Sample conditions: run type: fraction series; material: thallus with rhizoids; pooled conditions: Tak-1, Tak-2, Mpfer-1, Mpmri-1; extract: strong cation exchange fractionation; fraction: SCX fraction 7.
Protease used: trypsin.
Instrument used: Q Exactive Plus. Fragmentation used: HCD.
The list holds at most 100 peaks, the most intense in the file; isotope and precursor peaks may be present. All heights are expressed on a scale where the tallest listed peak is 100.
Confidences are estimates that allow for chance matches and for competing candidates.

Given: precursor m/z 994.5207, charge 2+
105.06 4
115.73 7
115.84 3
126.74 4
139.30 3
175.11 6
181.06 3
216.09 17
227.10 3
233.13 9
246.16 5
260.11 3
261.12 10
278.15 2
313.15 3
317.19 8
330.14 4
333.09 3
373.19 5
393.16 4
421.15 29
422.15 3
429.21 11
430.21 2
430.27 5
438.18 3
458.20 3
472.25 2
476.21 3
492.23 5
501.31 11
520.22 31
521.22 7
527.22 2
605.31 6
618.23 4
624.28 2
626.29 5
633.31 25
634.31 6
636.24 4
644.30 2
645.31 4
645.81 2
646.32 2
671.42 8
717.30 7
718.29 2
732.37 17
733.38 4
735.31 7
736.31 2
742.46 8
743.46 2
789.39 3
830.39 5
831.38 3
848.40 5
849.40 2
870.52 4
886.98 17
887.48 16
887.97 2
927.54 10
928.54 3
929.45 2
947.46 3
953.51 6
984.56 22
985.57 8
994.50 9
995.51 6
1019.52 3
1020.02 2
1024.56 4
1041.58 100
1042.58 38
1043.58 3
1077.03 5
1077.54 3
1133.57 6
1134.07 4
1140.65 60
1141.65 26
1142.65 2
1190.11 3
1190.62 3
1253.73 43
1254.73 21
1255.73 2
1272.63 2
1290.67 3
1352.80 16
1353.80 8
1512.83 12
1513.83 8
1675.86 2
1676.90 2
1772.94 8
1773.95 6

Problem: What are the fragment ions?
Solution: 246.16: y2; 317.19: y3; 501.31: y5; 671.42: y7; 742.46: y8; 870.52: y9; 927.54: y10; 984.56: y11; 1041.58: y12; 1140.65: y13; 1253.73: y14; 1352.80: y15; 1512.83: y16; 1772.94: y18; 886.98: y18++; 313.15: b3; 476.21: b4; 636.24: b5; 735.31: b6; 848.40: b7; 947.46: b8; 1024.56: y12-NH3; 458.20: b4-H2O; 618.23: b5-H2O; 717.30: b6-H2O; 830.39: b7-H2O; 929.45: b8-H2O; 233.13: internal PY-CO; 260.11: internal C[Carbamidomethyl]V; 261.12: internal PY; 373.19: internal C[Carbamidomethyl]VI; 421.15: internal PYC[Carbamidomethyl]; 520.22: internal PYC[Carbamidomethyl]V; 633.31: internal PYC[Carbamidomethyl]VI; 732.37: internal PYC[Carbamidomethyl]VIV; 422.15: internal PYC[Carbamidomethyl] M+1; 521.22: internal PYC[Carbamidomethyl]V M+1; 634.31: internal PYC[Carbamidomethyl]VI M+1; 733.38: internal PYC[Carbamidomethyl]VIV M+1; 736.31: b6 M+1; 743.46: y8 M+1; 849.40: b7 M+1; 887.48: y18++ M+1; 887.97: y18++ M+2; 928.54: y10 M+1; 985.57: y11 M+1; 1042.58: y12 M+1; 1043.58: y12 M+2; 1141.65: y13 M+1; 1142.65: y13 M+2; 1254.73: y14 M+1; 1255.73: y14 M+2; 1353.80: y15 M+1; 1513.83: y16 M+1; 1773.95: y18 M+1

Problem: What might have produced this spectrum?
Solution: SQPYC[Carbamidomethyl]VIVGGGQAGIALAAR (99%)